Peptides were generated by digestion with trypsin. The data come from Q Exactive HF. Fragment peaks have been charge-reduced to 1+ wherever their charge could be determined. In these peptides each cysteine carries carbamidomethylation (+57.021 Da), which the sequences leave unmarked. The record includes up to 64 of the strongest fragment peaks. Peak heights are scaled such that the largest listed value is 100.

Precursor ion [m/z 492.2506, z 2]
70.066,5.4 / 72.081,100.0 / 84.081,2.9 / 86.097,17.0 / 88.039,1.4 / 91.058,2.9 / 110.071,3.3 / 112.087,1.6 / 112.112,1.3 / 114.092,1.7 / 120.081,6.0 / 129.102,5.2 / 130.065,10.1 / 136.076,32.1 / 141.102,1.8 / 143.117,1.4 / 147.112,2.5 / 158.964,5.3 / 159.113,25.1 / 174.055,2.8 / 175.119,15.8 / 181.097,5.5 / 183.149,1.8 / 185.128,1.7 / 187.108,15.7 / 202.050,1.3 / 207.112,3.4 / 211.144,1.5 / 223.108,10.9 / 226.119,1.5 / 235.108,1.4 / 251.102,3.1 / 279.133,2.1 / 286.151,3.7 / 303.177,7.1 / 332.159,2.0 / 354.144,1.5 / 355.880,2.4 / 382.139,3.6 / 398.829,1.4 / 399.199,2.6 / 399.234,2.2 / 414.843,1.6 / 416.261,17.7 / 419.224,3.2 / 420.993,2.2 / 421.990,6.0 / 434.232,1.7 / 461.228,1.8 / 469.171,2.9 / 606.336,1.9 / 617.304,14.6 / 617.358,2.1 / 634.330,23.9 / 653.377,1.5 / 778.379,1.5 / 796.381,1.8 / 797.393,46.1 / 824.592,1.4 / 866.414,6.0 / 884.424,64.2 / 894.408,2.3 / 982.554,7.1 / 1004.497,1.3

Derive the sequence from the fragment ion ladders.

The neutral mass calculated from the precursor m/z 492.2506 and charge 2+ is 982.487 Da.

With water plus a proton (19.018) as the starting point, the y ladder from the C-terminus reads:
y1 175.119: +156.101 = R
y2 303.177: +128.058 = Q
y3 416.261: +113.084 = L/I
y? 634.330: +218.069 = a gap that may be A + M(+15.99), or M + S (this step gives no order)
y? 797.393: +163.063 = Y
y? 884.424: +87.031 = S
Difference between MH+ and the last y ion: 99.07 = V

Together the steps give VSY[gap 218.069]LQR, with each open stretch written as its mass. I and L are not distinguished.

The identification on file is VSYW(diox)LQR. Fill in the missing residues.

W(diox) weighs 218.069, for the gap of 218.069.
Total: 982.487 Da calculated, 982.487 Da from the precursor.

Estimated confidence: highly likely
Interpreted peaks: 72.081: Imm-V | 86.097: Imm-L/I | 112.087: Imm-R-NH3 | 136.076: Imm-Y | 159.113: a2+ | 175.119: y1+ | 187.108: b2+ | 223.108: int(SY-CO) | 251.102: int(SY) | 286.151: y2-NH3+ | 303.177: y2+ | 332.159: b3-H2O+ | 354.144: int(YW(diox)-CO) | 382.139: int(YW(diox)) | 399.199: y5++ | 399.234: y3-NH3+ | 416.261: y3+ | 469.171: int(SYW(diox)) | 617.304: y4-NH3+ | 634.330: y4+ | 797.393: y5+ | 866.414: y6-H2O+ | 884.424: y6+